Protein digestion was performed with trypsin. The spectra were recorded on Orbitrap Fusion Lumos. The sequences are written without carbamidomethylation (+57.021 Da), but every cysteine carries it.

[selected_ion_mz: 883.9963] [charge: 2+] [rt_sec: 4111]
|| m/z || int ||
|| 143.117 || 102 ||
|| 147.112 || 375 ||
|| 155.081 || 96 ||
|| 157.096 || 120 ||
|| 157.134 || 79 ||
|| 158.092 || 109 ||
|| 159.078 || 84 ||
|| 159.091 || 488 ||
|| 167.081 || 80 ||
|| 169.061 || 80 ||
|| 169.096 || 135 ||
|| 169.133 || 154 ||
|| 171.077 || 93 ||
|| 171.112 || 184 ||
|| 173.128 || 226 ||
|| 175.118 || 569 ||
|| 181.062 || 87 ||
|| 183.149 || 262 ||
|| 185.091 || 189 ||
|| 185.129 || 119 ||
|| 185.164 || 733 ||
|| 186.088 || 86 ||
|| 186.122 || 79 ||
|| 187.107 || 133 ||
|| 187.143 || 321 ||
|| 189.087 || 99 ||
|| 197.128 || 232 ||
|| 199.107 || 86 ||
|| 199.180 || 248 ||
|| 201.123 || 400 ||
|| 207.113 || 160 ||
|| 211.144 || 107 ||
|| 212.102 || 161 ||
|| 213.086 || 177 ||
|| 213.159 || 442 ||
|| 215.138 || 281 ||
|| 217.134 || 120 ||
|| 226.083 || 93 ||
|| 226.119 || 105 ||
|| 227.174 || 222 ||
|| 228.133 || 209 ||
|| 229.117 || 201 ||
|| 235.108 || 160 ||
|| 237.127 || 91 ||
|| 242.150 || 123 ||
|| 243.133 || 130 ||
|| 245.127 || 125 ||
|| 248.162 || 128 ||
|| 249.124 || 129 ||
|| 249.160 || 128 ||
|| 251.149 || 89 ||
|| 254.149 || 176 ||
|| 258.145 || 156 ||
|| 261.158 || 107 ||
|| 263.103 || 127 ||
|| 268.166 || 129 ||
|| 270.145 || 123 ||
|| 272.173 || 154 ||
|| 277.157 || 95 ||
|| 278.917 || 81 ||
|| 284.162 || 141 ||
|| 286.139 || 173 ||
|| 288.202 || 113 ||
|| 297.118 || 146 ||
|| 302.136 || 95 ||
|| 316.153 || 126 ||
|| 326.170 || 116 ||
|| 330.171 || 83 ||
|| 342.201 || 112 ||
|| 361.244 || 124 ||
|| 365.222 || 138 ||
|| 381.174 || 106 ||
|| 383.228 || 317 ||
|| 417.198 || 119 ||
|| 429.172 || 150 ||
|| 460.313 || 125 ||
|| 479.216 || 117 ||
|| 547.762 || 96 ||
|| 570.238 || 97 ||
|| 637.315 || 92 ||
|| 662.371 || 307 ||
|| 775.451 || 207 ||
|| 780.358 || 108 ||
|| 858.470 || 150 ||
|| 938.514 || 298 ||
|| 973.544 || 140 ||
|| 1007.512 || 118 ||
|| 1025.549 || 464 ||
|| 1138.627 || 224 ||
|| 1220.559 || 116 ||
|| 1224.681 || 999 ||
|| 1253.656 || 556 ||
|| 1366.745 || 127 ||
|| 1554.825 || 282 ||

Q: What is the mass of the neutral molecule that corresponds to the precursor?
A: First m/z − 1.00728, then × 2: 1765.978 Da.

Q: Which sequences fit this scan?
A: LVSTIDLSYLSDVLTK
ID confidence: firm
Could also be: none close

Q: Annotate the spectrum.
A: 147.112 (y1+); 185.164 (a2+); 213.159 (b2+); 248.162 (y2+); 302.136 (int(SDV)); 342.201 (int(IDL)); 361.244 (y3+); 383.228 (b4-H2O+); 417.198 (int(STID)); 460.313 (y4+); 479.216 (int(DLSY)); 662.371 (y6+); 775.451 (y7+); 938.514 (y8+); 1025.549 (y9+); 1138.627 (y10+); 1253.656 (y11+); 1366.745 (y12+); 1554.825 (y14+)